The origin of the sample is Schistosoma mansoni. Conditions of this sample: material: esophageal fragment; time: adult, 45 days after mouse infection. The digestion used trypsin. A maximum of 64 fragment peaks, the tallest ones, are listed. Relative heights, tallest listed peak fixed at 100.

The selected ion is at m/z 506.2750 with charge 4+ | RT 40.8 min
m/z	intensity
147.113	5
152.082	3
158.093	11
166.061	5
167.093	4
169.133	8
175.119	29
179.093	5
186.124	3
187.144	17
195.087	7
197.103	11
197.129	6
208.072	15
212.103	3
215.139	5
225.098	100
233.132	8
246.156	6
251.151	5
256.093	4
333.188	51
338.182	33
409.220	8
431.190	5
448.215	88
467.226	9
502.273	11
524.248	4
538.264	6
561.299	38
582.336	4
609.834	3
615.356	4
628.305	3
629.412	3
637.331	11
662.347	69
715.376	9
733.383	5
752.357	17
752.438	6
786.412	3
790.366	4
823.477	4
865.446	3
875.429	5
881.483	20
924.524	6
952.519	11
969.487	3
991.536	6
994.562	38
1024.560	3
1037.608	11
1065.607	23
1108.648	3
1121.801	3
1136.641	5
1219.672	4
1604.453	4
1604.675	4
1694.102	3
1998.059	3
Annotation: 175.119 = y1; 246.156 = y2; 333.188 = y3; 448.215 = y4; 561.299 = y5; 662.347 = y6; 733.383 = y7; 225.098 = b2; 338.182 = b3; 467.226 = b4; 538.264 = b5; 637.331 = b6; 991.536 = b9; 609.834 = b11^2; 158.093 = y1-17; 431.190 = y4-17; 715.376 = y7-18; 786.412 = y8-18; 197.103 = a2; 187.144 = int. TL-28; 197.129 = int. TL-18; 215.139 = int. TL; 251.151 = int. HL
Suggested sequence: SHLEAVRPTLNAATLDSAR (confidence 99%)
PTMs: none; Mass error: +2.7 ppm; Backbone bonds with an ion: 14 of 18; Measured neutral mass: 2021.071 Da; Order not shown by the fragments: S1-H2, R7-T9, L10-N11